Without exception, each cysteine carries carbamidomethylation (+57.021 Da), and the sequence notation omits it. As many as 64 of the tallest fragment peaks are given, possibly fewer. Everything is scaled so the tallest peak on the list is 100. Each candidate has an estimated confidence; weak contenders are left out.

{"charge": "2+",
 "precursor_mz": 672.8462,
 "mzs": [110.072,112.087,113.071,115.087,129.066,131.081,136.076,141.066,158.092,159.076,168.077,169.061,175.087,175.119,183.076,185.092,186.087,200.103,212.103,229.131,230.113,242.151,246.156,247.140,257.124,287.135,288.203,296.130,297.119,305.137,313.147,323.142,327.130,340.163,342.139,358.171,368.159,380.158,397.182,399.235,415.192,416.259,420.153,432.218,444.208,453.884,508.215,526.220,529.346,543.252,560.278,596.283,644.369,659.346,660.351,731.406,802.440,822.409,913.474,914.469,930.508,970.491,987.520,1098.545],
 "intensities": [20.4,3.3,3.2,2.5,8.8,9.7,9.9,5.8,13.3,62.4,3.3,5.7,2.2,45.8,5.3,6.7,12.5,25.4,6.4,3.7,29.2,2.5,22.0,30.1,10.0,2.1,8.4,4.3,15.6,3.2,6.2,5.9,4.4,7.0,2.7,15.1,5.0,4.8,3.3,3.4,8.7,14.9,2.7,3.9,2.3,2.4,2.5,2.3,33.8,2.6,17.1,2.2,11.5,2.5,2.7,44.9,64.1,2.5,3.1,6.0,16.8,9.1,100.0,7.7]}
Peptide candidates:
1) TGAQGQASDIQIR (prob. 99%)
Modifications: none; Molecular formula: C54H93N19O21; Calculated mass: 1343.6793 Da; Cleavages seen: 11 of 12; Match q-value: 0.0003; From protein: Putative ATP-dependent Clp protease proteolytic subunit-like (clpR, Q9L4P4); Taxon: Synechococcus elongatus; Observed mass: 1343.678 Da
Peak annotations: 175.12 y1; 288.20 y2; 416.26 y3; 529.35 y4; 644.37 y5; 731.41 y6; 802.44 y7; 930.51 y8; 987.52 y9; 159.08 b2; 230.11 b3; 358.17 b4; 415.19 b5; 543.25 b6; 158.09 y1-NH3; 399.24 y3-NH3; 913.47 y8-NH3; 970.49 y9-NH3; 1098.55 y10-NH3; 141.07 b2-H2O; 212.10 b3-H2O; 340.16 b4-H2O; 397.18 b5-H2O; 526.22 b6-NH3; 596.28 b7-H2O; 131.08 a2; 129.07 int GA; 186.09 int QG; 200.10 int AQ; 242.15 int IQ; 257.12 int GAQ; 287.14 int QAS; 444.21 int SDIQ; 112.09 immonium R-NH3

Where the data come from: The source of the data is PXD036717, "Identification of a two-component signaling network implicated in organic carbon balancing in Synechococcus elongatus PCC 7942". Sample origin: Synechococcus elongatus PCC 7942 = FACHB-805. APEX2 proximity labeling with biotin phenol and H2O2, streptavidin enrichment, SDS-PAGE, in-gel trypsin digestion; nanoLC C18 with Easy-nLC 1000, Q Exactive, top-15 DDA with HCD. Sample conditions: strain: PCC 7942; material: cells; genotype: sucrose export strain (CscB-SPS); extract: streptavidin-enriched biotinylated proteins; comparison: RpaA-APEX2 bait versus parent strain without fusion. The protein sample was treated with trypsin for digestion. The spectra were recorded on Q Exactive. Processing: isotope clusters collapsed and converted to charge 1; other peaks left as measured.